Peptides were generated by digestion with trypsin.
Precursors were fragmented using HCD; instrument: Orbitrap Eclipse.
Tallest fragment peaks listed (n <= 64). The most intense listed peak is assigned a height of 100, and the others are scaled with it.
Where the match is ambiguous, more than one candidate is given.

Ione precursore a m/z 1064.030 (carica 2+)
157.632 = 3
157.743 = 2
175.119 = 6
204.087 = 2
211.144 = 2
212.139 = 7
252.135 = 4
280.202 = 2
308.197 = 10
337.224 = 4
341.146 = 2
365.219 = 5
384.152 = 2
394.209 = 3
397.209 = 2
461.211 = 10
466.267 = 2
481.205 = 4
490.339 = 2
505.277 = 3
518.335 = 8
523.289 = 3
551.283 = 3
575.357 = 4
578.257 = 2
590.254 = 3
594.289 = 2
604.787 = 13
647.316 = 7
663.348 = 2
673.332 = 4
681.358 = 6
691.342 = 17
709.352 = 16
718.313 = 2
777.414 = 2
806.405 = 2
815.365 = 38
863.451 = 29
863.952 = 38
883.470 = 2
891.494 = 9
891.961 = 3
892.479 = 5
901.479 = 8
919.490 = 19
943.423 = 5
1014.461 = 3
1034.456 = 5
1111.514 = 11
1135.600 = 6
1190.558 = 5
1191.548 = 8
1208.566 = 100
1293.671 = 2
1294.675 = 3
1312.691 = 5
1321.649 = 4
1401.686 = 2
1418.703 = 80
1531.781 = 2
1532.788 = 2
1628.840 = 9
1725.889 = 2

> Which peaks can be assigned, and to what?
175.119: y1, 211.144: internal PL, 252.135: internal GPP, 308.197: internal PPL, 365.219: internal GPPL, 384.152: b5-H2O, 394.209: internal PPAQ, 461.211: y5, 481.205: b6-H2O, 518.335: internal PPLPL, 578.257: b7-H2O, 590.254: y6, 604.787: y13^2, 681.358: a8, 691.342: b8-H2O, 709.352: b8, 718.313: y8, 806.405: b9, 815.365: y9, 863.451: y18^2, 863.952: y18^2 13C, 891.494: a10, 891.961: y19^2, 901.479: b10-H2O, 919.490: b10, 943.423: y10, 1014.461: y11, 1111.514: y12, 1190.558: y13-H2O, 1191.548: y13-NH3, 1208.566: y13, 1294.675: b14-H2O, 1312.691: b14, 1321.649: y14, 1401.686: y15-NH3, 1418.703: y15, 1531.781: y16, 1532.788: y16 13C, 1628.840: y17, 1725.889: y18

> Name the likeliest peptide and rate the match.
1) GEGTGPPLPLPPAQPGAEGGGDR: 99%

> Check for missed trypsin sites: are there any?
The peptide contains none.